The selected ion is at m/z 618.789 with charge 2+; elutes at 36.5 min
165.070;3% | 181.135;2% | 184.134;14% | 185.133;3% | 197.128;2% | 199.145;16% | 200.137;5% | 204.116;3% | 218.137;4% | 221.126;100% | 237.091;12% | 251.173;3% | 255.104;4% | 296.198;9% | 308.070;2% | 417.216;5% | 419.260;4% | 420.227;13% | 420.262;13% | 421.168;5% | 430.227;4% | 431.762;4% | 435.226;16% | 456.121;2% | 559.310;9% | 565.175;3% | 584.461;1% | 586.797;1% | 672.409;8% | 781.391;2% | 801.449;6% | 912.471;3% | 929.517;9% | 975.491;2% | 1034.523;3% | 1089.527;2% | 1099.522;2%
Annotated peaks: 559.310 y(5); 672.409 y(6) +L; 801.449 y(7) +E; 929.517 y(8) +Q; 1089.527 y(9) +C(cam); 308.070 b(2) +M(ox)C(cam); 565.175 b(4) +QE; 912.471 y(8)-NH3
Likeliest peptide: M(ox)C(cam)QELGLVDR
Confidence: 0.90
Mods: oxidation on M1 and carbamidomethylation on C2 | Elemental formula: C49H85N15O18S2 | Matched intensity: 14% | Cleavages seen: 5 of 9 | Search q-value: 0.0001 | Residues the ladder does not order: G6-R10

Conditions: The origin of the sample is Arabidopsis thaliana. The proteins were cleaved with trypsin. Measured on TripleTOF 5600.